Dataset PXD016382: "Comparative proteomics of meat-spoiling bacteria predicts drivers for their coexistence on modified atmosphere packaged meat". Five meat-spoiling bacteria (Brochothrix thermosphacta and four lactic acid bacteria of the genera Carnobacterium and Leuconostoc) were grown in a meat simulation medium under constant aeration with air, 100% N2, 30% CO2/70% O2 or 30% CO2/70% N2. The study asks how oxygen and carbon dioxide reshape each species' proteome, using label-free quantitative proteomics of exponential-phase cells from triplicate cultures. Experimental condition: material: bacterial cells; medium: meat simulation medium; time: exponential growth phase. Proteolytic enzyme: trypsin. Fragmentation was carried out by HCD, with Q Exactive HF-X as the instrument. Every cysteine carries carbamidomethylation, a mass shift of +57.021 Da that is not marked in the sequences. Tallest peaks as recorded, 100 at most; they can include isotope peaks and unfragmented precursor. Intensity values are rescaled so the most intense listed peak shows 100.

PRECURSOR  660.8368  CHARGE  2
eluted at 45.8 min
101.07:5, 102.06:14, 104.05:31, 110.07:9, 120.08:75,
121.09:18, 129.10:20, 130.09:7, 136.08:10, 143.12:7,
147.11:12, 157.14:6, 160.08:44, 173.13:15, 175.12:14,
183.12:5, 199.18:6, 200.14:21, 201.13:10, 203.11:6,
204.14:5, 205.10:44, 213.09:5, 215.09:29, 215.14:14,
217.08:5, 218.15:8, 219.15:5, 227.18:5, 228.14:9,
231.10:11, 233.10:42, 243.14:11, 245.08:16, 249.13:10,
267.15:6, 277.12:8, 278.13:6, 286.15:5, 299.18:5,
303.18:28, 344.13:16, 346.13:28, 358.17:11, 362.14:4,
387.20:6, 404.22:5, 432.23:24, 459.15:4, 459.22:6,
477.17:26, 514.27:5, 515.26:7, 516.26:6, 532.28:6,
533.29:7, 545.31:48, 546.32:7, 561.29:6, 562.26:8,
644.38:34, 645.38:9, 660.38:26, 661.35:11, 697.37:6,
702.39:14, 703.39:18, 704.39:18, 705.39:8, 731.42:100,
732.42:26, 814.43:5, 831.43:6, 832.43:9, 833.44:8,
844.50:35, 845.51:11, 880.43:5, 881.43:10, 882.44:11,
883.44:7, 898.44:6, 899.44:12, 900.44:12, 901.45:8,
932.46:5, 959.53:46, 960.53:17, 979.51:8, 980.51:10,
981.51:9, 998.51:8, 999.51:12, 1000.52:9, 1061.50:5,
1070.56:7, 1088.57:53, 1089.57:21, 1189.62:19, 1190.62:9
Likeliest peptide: MTEDLSVLEQR
ID confidence: 99%
Modifications: none | Elemental formula: C54H93N15O21S | Mass error: +15.1 ppm | Backbone bonds with an ion: 10 of 10 | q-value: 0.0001 | Residues whose order the peaks leave open: none
Fragment matches: 101.07: imm(Q); 102.06: imm(E); 104.05: imm(M); 173.13: LS-28 internal; 175.12: y1; 183.12: LS-18 internal; 201.13: LS internal; 203.11: TE-28 internal; 205.10: a2; 213.09: TE-18 internal; 215.09: b2-18; 215.14: LE-28 internal; 217.08: ED-28 internal; 231.10: TE internal; 233.10: b2; 243.14: LE internal; 245.08: ED internal; 286.15: y2-17; 303.18: y2; 344.13: b3-18; 346.13: TED internal; 358.17: EDL internal; 362.14: b3; 432.23: y3; 477.17: b4; 545.31: y4; 644.38: y5; 731.42: y6; 732.42: y6 iso1; 844.50: y7; 845.51: y7 iso1; 959.53: y8; 960.53: y8 iso1; 1070.56: y9-18; 1088.57: y9; 1089.57: y9 iso1; 1189.62: y10; 1190.62: y10 iso1